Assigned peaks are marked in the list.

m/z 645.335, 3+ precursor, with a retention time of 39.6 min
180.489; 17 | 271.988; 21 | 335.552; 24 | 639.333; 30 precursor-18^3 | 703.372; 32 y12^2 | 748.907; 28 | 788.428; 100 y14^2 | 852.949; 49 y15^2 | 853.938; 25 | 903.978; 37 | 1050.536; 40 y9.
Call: GATEGLIEIADTVTEMRK
Posterior probability: 60%
Runners-up: none found
Observed mass: 1932.983 Da

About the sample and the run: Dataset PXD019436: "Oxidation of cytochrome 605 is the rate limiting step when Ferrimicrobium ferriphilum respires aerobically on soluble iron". Source organism: Ferrimicrobium acidiphilum DSM 19497. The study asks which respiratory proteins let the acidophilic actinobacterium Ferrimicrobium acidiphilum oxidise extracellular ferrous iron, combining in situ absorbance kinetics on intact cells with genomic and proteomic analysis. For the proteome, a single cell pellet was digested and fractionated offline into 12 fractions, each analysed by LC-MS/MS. For digestion, trypsin was used. Which instrument and fragmentation? Orbitrap Fusion and HCD.